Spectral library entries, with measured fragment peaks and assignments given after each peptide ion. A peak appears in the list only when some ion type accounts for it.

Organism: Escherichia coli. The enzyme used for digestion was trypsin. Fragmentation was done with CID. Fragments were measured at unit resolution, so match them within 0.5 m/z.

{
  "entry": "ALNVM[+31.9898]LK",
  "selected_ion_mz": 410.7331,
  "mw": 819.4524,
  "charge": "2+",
  "mz": [147.06,157.10,185.12,260.18,299.15,318.73,375.24,398.21,423.16,424.15,522.17,523.19,561.26,636.33,637.33,674.33],
  "rel_int": [11,198,245,22,50,29,50,29,53,13,112,41,20,1000,355,16],
  "assignment": ["y1","a2","b2","y2","b3","y5 2+","y6 2+","b4","y3","y3 isotope","y4","y4 isotope","b5","y5","y5 isotope","b6"]
}
Posterior probability: 0.90

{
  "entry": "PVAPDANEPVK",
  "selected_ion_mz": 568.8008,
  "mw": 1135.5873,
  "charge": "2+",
  "mz": [169.13,197.13,268.16,343.20,435.16,470.87,480.16,533.33,551.20,552.23,657.35,772.37,773.43,794.39,869.47,870.47,940.50,941.50,990.57,1039.53,1040.64],
  "rel_int": [93,183,277,39,38,332,32,23,70,28,59,35,19,42,1000,386,725,289,21,37,19],
  "assignment": ["a2","b2","b3","y3","y8 2+","y9 2+","b5","b6-H2O","b6","b6 isotope","y6","y7","y7 isotope","b8","y8","y8 isotope","y9","y9 isotope","b10","y10","y10 isotope"]
}
Posterior probability: 0.99

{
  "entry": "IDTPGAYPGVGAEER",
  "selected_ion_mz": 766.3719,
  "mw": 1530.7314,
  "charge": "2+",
  "mz": [555.26,561.23,601.97,643.50,652.53,700.33,718.30,719.36,757.50,814.38,953.33,971.52,977.46,978.48,1031.57,1048.53,1105.57,1202.58,1203.64],
  "rel_int": [37,81,1000,133,337,251,250,56,276,749,27,66,216,64,41,30,39,79,35],
  "assignment": ["b6","y5","y12 2+","y13-H2O 2+","y13 2+","b7-H2O or y7-NH3","b7","b7 isotope","precursor-H2O 2+","y8","b10-H2O","b10","y9","y9 isotope","y10-NH3","y10","y11","y12","y12 isotope"]
}
Posterior probability: 0.99

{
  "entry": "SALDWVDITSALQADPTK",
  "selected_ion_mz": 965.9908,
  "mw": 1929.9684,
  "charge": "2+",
  "mz": [345.13,460.17,531.34,654.26,659.30,660.37,672.36,772.39,787.22,788.27,843.41,900.43,930.51,931.49,957.11,1001.46,1031.55,1032.53,1141.57,1144.54,1159.52,1259.60,1260.58,1272.57,1358.74,1359.77,1400.76,1471.84,1586.82],
  "rel_int": [174,149,195,186,383,188,229,738,301,153,277,392,1000,143,313,347,919,250,238,289,187,902,266,233,512,190,348,188,300],
  "assignment": ["y3","y4","y5","b6-H2O","y6","y6 isotope","b6","y7","b7","b7 isotope","y8","b8","y9","y9 isotope","precursor-H2O 2+","b9","y10","y10 isotope","b11-H2O","y11","b11","y12","y12 isotope","b12","y13","y13 isotope","b13","b14","b15"]
}
Posterior probability: 0.99